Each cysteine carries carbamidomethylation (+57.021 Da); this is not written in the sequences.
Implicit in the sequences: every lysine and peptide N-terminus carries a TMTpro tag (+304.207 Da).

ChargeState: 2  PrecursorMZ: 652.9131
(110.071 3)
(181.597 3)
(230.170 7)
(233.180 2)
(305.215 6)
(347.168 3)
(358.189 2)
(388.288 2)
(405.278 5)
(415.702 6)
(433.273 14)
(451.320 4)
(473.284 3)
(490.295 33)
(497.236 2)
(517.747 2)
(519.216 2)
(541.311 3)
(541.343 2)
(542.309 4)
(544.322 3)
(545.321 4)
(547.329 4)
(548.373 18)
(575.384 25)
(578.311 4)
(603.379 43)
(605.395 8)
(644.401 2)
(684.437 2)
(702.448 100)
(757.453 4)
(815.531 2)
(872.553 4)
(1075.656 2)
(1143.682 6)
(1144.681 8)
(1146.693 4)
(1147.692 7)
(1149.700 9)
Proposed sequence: QGLPGPK
Certainty: 50%
Lower-ranked matches: QGIPGPK (confidence 50%)
The sequence fits with Ile and with Leu.
Identified fragments (top candidate):
(110.071 3) (?)
(181.597 3) (?)
(230.170 7) (?)
(233.180 2) (?)
(305.215 6) (cleaved tag)
(347.168 3) (?)
(358.189 2) (?)
(388.288 2) (?)
(405.278 5) (a1)
(415.702 6) (?)
(433.273 14) (b1)
(451.320 4) (y1)
(473.284 3) (?)
(490.295 33) (b2)
(497.236 2) (?)
(517.747 2) (?)
(519.216 2) (?)
(541.311 3) (?)
(541.343 2) (?)
(542.309 4) (?)
(544.322 3) (?)
(545.321 4) (?)
(547.329 4) (?)
(548.373 18) (y2)
(575.384 25) (a3)
(578.311 4) (?)
(603.379 43) (b3)
(605.395 8) (y3)
(644.401 2) (p-NH3 2+)
(684.437 2) (y4-H2O)
(702.448 100) (y4)
(757.453 4) (b5)
(815.531 2) (y5)
(872.553 4) (y6)
(1075.656 2) (?)
(1143.682 6) (?)
(1144.681 8) (?)
(1146.693 4) (?)
(1147.692 7) (?)
(1149.700 9) (?)

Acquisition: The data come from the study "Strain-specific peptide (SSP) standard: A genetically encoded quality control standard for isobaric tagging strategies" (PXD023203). The sample was taken from Mus musculus. Sample details: material: liver; mixed channels: liver from 8 mouse strains (129S1/SvImJ, A/J, C57BL/6J, CAST/EiJ, NOD/ShiLtJ, NZO/HlLtJ, PWK/PhJ, WSB/EiJ). The peptides result from digestion with trypsin. MS2 spectra: HCD, acquired on Orbitrap Eclipse.